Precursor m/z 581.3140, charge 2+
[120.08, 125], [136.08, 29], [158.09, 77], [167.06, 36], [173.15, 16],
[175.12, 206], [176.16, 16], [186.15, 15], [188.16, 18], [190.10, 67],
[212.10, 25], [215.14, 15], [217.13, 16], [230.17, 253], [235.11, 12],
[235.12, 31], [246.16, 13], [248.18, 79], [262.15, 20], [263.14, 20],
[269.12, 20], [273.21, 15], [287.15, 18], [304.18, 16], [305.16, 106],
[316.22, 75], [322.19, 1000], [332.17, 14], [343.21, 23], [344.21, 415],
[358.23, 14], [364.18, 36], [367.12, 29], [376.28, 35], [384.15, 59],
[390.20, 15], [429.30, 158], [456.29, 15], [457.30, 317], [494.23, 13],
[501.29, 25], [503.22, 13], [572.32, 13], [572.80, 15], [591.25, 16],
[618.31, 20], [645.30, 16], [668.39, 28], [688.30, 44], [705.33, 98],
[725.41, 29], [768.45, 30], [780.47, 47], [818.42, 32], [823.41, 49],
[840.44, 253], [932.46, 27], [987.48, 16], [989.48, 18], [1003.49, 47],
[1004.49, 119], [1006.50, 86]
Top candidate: (+229.16)-NLPNGDFR [secure]
Mods: a TMT 6/10/11-plex tag on the N-terminus
Monoisotopic mass: 1160.6141 Da
Error: -0.6 ppm
Intensity explained: 76%
Cleavages seen: 6 of 7
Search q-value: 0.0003
From protein: Complement C1r subcomponent (C1R, P00736)
Taxon: Homo sapiens
Observed mass: 1160.613 Da
Ions assigned: [(120.08, "Imm-F"), (158.09, "y1-NH3"), (175.12, "y1"), (212.10, "internal-PN"), (230.17, "tag ion"), (269.12, "internal-PNG"), (304.18, "y2-H2O"), (305.16, "y2-NH3"), (316.22, "a1"), (322.19, "y2"), (344.21, "b1"), (384.15, "internal-PNGD"), (429.30, "a2"), (457.30, "b2"), (494.23, "y4"), (572.80, "precursor-NH3++"), (591.25, "y5-NH3"), (668.39, "b4"), (688.30, "y6-NH3"), (705.33, "y6"), (725.41, "b5"), (818.42, "y7"), (823.41, "b6-NH3"), (840.44, "b6")]

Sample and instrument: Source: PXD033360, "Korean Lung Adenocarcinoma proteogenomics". This sample is of Homo sapiens origin. Recorded for this sample: material: lung tissue; clinical group: never-smoker lung adenocarcinoma without EGFR or ALK alteration; extract: tryptic peptides, high-pH reversed-phase fraction, global proteome; fraction: 10. The sample was digested using trypsin. Spectra were acquired by HCD fragmentation; the instrument was Q Exactive.